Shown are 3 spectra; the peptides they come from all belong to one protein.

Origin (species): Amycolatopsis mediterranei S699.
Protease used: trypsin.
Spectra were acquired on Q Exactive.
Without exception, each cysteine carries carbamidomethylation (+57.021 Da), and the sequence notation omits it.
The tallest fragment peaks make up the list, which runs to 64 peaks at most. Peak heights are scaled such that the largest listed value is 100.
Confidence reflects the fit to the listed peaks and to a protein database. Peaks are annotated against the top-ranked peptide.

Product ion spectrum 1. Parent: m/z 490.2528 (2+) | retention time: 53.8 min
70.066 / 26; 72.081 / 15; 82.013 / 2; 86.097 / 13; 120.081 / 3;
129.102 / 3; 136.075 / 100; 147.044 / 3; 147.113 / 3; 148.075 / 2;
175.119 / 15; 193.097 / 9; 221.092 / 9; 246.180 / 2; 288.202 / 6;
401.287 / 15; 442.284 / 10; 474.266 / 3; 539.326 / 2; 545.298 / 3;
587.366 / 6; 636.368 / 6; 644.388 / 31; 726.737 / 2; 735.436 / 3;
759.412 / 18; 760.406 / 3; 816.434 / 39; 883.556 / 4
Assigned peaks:
175.12: y1 +R
288.20: y2 +L
401.29: y3 +L
587.37: y4 +W
644.39: y5 +G
759.41: y6 +D
816.43: y7 +G
221.09: b2 +YG
193.10: a2
86.10: L/I immonium
136.08: Y immonium
Candidate sequences:
  YGDGWLLR: high

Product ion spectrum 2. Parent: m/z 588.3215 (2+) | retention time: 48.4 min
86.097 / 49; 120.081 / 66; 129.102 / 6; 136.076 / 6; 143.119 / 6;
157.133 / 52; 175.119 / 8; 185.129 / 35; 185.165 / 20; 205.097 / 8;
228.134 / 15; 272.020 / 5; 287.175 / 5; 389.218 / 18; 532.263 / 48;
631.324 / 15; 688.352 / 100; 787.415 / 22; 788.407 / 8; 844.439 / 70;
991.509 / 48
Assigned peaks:
175.12: y1 +R
532.26: y4 +GWN
631.32: y5 +V
688.35: y6 +G
787.42: y7 +V
844.44: y8 +G
991.51: y9 +F
185.13: b2 +AL
389.22: b4 +FG
157.13: a2
205.10: internal FG
86.10: L/I immonium
120.08: F immonium
Candidate sequences:
  ALFGVGVGWNR: high

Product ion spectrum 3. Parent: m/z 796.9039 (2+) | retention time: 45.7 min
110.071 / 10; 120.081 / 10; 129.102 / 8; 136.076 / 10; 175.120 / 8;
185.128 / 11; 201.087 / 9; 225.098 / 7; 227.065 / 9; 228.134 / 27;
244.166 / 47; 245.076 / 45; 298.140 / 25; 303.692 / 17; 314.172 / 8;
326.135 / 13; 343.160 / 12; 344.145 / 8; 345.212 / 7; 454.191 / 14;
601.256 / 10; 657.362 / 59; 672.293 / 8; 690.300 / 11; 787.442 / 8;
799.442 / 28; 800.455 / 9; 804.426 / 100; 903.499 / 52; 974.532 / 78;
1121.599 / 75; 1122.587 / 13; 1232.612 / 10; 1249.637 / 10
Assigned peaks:
244.17: y2 +PK
345.21: y3 +T
657.36: y7
804.43: y8 +F
903.50: y9 +V
974.53: y10 +A
1121.60: y11 +F
1249.64: y12 +Q
245.08: b2 +ED
344.15: b3 +V
690.30: b6 +QFA
129.10: y1-H2O
1232.61: y12-NH3
227.07: b2-H2O
326.14: b3-H2O
454.19: b4-H2O
601.26: b5-H2O
672.29: b6-H2O
228.13: internal VQ
343.16: internal DVQ
120.08: F immonium
Candidate sequences:
  EDVQFAVFGGPTTPK: high

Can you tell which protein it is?
N5,N10-methylenetetrahydromethanopterin reductase-related protein (RAM_12710, A0A9R0NUW0).

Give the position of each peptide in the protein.
ALFGVGVGWNR (109-119), YGDGWLLR (194-201), EDVQFAVFGGPTTPK (222-236).

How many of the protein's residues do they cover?
They cover 12% of the protein, 34 of its 276 residues.